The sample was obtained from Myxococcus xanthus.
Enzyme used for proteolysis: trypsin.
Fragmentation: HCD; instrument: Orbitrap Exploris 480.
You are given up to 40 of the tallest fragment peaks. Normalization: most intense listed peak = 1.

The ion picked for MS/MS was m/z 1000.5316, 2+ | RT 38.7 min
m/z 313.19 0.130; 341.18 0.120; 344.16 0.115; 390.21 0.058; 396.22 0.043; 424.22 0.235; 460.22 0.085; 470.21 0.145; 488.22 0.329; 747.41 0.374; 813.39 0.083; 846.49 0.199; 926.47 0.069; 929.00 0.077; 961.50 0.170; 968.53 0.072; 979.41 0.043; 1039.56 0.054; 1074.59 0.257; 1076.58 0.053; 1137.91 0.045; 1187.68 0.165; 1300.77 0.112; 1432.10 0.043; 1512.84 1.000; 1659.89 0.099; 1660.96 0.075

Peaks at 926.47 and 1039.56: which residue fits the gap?
The gap is 113.09, which matches leucine or isoleucine (L/I), residue mass 113.08.

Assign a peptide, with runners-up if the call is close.
SGPVM[Oxidation]PDLIIDVPLFSQR (prob. 99%)

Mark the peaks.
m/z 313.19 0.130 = a_4+; 341.18 0.120 = b_4+; 344.16 0.115 = PVM[Oxidation] internal; 390.21 0.058 = y_3+; 396.22 0.043 = unassigned; 424.22 0.235 = b_5-CH4SO+; 460.22 0.085 = a_5+; 470.21 0.145 = b_5-H2O+; 488.22 0.329 = b_5+; 747.41 0.374 = y_6+; 813.39 0.083 = b_8+; 846.49 0.199 = y_7+; 926.47 0.069 = b_9+; 929.00 0.077 = unassigned; 961.50 0.170 = y_8+; 968.53 0.072 = parent-CH4SO++; 979.41 0.043 = unassigned; 1039.56 0.054 = b_10+; 1074.59 0.257 = y_9+; 1076.58 0.053 = unassigned; 1137.91 0.045 = unassigned; 1187.68 0.165 = y_10+; 1300.77 0.112 = y_11+; 1432.10 0.043 = unassigned; 1512.84 1.000 = y_13+; 1659.89 0.099 = y_14+; 1660.96 0.075 = unassigned

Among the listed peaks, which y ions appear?
y3, y6, y7, y8, y9, y10, y11, y13 and y14.

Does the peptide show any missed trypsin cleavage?
It has none.

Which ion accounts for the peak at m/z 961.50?
Peak at m/z 961.50, assigned y_8+: the last 8 residues (DVPLFSQR), charge 1+.

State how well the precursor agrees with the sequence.
Calc. m/z 1000.5297, error +1.9 ppm.